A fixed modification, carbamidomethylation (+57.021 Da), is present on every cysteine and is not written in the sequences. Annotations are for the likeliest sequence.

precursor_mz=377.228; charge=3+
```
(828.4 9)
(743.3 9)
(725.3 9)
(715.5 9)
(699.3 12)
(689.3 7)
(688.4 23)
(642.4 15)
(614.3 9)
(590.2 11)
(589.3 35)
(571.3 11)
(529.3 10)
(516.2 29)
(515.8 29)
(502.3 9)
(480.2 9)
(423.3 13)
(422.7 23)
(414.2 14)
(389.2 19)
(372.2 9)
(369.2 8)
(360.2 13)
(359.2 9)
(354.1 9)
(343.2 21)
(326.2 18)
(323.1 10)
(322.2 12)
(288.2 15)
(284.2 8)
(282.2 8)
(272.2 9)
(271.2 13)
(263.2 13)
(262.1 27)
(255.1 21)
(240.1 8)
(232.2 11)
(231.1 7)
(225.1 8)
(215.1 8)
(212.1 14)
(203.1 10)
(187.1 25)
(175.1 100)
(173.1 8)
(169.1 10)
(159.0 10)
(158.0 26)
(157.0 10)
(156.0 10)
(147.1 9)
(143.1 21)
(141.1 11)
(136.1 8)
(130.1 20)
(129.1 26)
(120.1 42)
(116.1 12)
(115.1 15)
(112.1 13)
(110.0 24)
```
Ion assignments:
m/z 175.1: y(1) +R
m/z 288.2: y(2) +L
m/z 389.2: y(3) +T
m/z 502.3: y(4) +L
m/z 589.3: y(5) +S
m/z 688.4: y(6) +V
m/z 422.7: y(7)(2+) +R
m/z 282.2: y(7)(3+)
m/z 480.2: y(8)(2+) +D
m/z 515.8: y(9)(2+) +A
m/z 372.2: y(3)-17
m/z 143.1: a(2)
m/z 271.2: b(5)(2+) or y(2)-17
m/z 590.2: y(5)+i
m/z 689.3: y(6)+i
Matches:
- VADRVSLTLR: 0.99
Modified residues: none; Chemical formula: C48H88N16O15; Monoisotopic mass: 1128.6615 Da; Matched intensity: 33%; Taxon: Escherichia coli; Precursor neutral mass: 1128.662 Da; Stretches of unproven order: none

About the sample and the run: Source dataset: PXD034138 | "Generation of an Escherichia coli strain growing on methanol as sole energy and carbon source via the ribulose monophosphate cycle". Sample: Escherichia coli. The study compares the proteome of an ancestral methanol-dependent Escherichia coli strain (BW25113 ΔfrmA ΔtpiA expressing mdh, hps and phi) grown on methanol plus pyruvate with that of an evolved synthetic methylotroph grown on methanol alone. Five biological replicate cultures per strain were harvested at mid-exponential phase and analysed by label-free proteomics. Experimental condition: material: cells. The proteins underwent trypsin digestion. The mass spectrometer used for acquisition was Orbitrap Fusion Lumos. Fragment tolerance: 0.5 m/z.